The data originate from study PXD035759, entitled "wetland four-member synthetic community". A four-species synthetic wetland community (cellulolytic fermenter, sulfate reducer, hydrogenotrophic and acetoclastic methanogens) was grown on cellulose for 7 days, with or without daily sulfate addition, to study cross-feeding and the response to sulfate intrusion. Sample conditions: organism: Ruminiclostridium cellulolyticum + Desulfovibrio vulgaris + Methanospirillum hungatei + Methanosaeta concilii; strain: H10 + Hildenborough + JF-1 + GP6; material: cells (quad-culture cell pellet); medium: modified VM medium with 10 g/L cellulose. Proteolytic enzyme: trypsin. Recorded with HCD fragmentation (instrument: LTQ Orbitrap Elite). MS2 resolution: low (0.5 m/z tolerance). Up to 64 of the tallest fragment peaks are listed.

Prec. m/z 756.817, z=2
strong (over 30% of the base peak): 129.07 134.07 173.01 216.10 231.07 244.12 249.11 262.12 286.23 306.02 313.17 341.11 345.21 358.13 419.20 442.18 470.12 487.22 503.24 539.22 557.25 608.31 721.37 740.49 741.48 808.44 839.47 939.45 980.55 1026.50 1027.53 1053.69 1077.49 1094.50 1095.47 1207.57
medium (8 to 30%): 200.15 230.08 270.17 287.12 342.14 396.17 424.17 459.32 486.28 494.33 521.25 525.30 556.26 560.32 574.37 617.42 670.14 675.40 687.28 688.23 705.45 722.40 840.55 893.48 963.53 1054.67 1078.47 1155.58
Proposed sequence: AGDNESMKFNIGDD
Posterior probability: 99%
Modifications: none
Chemical formula: C61H93N17O26S
Monoisotopic mass: 1511.6198 Da
Share of listed intensity explained: 48%
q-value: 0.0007
From protein: Glucanase (Ccel_0732, B8I7V4)
Residues: 297-310
Species: Ruminiclostridium cellulolyticum
Neutral mass: 1511.619 Da
Termini: one end was not made by the enzyme
Fragment matches: 129.07 is b2 | 134.07 is y1 | 216.10 is a3 | 244.12 is b3 | 249.11 is y2 | 306.02 is y3 | 341.11 is b4-NH3 | 358.13 is b4 | 419.20 is y4 | 470.12 is b5-NH3 or y8++ | 487.22 is b5 | 556.26 is b6-H2O | 557.25 is b6-NH3 | 574.37 is b6 | 687.28 is b7-H2O | 688.23 is b7-NH3 | 721.37 is y13++ | 808.44 is y7 | 939.45 is y8 | 980.55 is b9 | 1026.50 is y9 | 1027.53 is y9 iso1 | 1094.50 is b10 | 1095.47 is b10 iso1 | 1155.58 is y10 | 1207.57 is b11